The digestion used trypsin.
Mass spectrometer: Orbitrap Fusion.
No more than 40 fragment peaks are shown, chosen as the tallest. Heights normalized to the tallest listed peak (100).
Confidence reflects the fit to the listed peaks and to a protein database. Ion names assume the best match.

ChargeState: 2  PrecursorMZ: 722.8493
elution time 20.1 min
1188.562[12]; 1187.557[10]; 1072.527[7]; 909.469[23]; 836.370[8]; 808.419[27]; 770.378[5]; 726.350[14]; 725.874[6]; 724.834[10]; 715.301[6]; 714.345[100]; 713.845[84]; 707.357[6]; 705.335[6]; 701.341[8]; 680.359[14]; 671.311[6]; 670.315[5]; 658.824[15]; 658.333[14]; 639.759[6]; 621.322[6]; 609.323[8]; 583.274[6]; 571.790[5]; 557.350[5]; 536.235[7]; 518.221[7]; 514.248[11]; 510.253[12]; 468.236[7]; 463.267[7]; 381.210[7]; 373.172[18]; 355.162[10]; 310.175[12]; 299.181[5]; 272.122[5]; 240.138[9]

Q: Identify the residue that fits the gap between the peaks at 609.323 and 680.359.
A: The gap is 71.036, which matches alanine (A), residue mass 71.037.

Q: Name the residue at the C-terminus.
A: Lysine, K.

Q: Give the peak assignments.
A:
310.175 → y2 +YK
381.210 → y3 +A
510.253 → y4 +E
609.323 → y5 +V
680.359 → y6 +A
808.419 → y7 +Q
909.469 → y8 +T
1072.527 → y9 +Y
1187.557 → y10 +D
658.333 → y11^2 +K
373.172 → b3 +EKD
536.235 → b4 +Y
836.370 → b7 +TQA
355.162 → b3-H2O
518.221 → b4-H2O
713.845 → precursor-H2O^2
714.345 → precursor-NH3^2
1188.562 → y10 iso1

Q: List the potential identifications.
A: EKDYTQAVEAYK - 0.99

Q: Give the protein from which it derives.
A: Tetratricopeptide repeat protein (BB050_01841, A0AAC9D3P7, Flavobacterium anhuiense), residues 105 to 116 (shared; other genes: 2).

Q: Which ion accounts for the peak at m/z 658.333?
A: The ion observed at m/z 658.333 is y11^2. It represents the last 11 residues (KDYTQAVEAYK), charge 2+.